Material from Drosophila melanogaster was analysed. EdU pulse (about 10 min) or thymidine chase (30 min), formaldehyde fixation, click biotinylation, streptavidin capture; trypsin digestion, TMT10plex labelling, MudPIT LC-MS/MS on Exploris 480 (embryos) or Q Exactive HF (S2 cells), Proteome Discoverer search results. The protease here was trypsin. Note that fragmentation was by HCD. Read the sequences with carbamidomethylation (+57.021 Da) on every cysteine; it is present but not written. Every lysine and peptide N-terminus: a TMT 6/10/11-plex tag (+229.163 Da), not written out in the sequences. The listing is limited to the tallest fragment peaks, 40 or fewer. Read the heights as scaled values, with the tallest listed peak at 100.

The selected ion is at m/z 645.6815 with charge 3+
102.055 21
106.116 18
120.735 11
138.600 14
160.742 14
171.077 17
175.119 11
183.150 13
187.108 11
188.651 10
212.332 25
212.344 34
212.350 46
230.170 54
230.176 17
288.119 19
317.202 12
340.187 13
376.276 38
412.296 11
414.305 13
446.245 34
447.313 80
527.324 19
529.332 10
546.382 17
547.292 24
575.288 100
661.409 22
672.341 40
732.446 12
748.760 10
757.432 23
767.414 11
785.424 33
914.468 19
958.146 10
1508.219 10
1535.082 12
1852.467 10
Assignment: SEEPLETSTADVAK, 0.99
Modified residues: only the fixed ones | Molecular formula: C77[13C]8H141N17[15N]2O31 | Theoretical neutral mass: 1934.0250 Da | Precursor mass error: -1.2 ppm | Intensity explained: 62% | Bonds covered: 11 of 13 | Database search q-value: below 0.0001 | Protein match: Chromatin assembly factor 1, p180 subunit (Caf1-180, Q9W3D1) | Protein's organism: Drosophila melanogaster | Measured neutral mass: 1934.023 Da
Ions assigned: 376.276 [y1]; 447.313 [y2]; 546.382 [y3]; 661.409 [y4]; 732.446 [y5]; 317.202 [b1]; 446.245 [b2]; 575.288 [b3]; 672.341 [b4]; 785.424 [b5]; 914.468 [b6]; 767.414 [b5-H2O]; 547.292 [a3]; 757.432 [a5]; 288.119 [internal-TAD]; 340.187 [internal-EPL]; 102.055 [imm(E)]; 230.170 [cleaved tag]